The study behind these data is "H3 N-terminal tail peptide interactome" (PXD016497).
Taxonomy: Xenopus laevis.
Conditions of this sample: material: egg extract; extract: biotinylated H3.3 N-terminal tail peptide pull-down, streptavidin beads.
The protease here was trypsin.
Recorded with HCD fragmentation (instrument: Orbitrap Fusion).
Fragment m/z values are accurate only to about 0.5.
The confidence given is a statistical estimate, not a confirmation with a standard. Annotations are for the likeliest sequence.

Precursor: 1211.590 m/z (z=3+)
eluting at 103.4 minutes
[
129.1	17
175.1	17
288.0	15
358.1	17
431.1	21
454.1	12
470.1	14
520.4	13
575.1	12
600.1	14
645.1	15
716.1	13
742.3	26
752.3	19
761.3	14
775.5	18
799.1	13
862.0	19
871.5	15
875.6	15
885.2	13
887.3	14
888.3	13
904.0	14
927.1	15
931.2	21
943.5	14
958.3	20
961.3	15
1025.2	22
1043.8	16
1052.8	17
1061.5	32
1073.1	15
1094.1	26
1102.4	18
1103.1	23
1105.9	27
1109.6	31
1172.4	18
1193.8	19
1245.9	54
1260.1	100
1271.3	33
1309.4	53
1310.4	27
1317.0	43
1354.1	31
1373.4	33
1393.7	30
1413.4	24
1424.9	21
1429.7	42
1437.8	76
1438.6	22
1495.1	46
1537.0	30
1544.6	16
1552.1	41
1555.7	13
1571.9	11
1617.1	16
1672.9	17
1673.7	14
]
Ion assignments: -
Peptide call: unassigned